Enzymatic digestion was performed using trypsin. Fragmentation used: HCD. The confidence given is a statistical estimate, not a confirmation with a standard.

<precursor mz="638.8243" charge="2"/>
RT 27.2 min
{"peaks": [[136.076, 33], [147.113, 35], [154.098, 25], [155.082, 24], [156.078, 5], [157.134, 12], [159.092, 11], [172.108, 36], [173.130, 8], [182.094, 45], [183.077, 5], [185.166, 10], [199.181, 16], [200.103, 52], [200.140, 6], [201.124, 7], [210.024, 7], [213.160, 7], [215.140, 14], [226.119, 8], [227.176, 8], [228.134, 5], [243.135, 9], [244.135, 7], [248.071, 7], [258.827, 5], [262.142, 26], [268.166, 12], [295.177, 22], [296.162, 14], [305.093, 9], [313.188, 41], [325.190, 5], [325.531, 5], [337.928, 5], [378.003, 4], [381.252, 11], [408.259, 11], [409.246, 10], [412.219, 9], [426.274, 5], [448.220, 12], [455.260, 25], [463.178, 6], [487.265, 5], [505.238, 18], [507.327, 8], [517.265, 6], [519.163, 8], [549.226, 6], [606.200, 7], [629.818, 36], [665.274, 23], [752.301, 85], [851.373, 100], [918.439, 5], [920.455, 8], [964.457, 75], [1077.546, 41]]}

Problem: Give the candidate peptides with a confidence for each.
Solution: QAIIVSC(+57.02)GWDK
Confidence: high, 99%

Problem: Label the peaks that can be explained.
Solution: y1 at 147.11, imm. W at 159.09, a2 at 172.11, b2-H2O at 182.09, b2-NH3 at 183.08, internal IV-CO at 185.17, internal II-CO at 199.18, b2 at 200.10, internal IV at 213.16, internal II at 227.18, internal SC(+57.02) at 248.07, y2 at 262.14, b3-H2O at 295.18, b3-NH3 at 296.16, internal SC(+57.02)G at 305.09, b3 at 313.19, b4-H2O at 408.26, b4-NH3 at 409.25, b4 at 426.27, y3 at 448.22, y4 at 505.24, b5-H2O at 507.33, internal C(+57.02)GWD at 519.16, p-H2O²⁺ at 629.82, y5 at 665.27, y6 at 752.30, y7 at 851.37, y8 at 964.46, y9 at 1077.55

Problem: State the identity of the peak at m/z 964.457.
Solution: The signal at m/z 964.457 is annotated y8: the last 8 residues (IVSCGWDK), charge 1+.

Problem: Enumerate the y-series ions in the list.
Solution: y1, y2, y3, y4, y5, y6, y7, y8 and y9.